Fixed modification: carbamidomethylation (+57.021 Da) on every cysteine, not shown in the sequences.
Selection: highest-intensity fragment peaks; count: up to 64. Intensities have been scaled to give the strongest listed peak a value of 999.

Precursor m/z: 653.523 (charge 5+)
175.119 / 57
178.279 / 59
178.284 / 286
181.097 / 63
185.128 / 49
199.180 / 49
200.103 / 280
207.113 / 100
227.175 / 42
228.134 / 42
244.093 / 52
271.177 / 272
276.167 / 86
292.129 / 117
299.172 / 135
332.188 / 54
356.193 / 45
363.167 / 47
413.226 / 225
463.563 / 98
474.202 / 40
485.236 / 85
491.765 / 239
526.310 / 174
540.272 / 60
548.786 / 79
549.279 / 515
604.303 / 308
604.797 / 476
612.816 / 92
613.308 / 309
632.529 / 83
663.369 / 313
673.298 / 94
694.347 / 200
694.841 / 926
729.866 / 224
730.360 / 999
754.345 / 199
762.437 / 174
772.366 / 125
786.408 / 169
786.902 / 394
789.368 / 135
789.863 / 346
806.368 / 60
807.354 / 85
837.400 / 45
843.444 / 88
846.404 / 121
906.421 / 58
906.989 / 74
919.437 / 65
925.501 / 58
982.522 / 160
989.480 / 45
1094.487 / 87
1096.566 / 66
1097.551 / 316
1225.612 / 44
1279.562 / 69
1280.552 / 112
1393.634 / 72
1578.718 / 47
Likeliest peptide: DAIGEGMVFKDTDEALLAYQNGYVHLHTR (prob. 90%)
Calculated monoisotopic mass: 3262.5717 Da | Intensity explained: 27% | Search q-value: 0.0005
Fragment annotation:
175.12  y1
276.17  y2
413.23  y3
526.31  y4
663.37  y5
332.19  y5^2
762.44  y6
925.50  y7
982.52  y8
491.77  y8^2
1096.57  y9
548.79  y9^2
612.82  y10^2
694.35  y11^2
729.87  y12^2
786.41  y13^2
540.27  y9-NH3^2
604.30  y10-NH3^2
244.09  internal-GEG
363.17  internal-AYQ

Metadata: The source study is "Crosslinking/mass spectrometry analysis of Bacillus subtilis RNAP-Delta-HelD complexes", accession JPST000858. Sulfo-SDA photo-crosslinking, SDS-PAGE band excision, in-gel digestion, StageTip desalting; 10% injected directly, 90% SEC-fractionated (Superdex Peptide); C18 nanoLC, Orbitrap Fusion Lumos DDA, HCD, charge 3-7+. Sample details: organism: Bacillus subtilis; material: purified RNA polymerase complex; genotype: RNAP from helD and rpoE (delta) deletion strain; treatment: none (RNAP alone); extract: SEC-enriched crosslinked peptides; fraction: SEC fraction 5. Digest: trypsin. Measured on Orbitrap Fusion Lumos.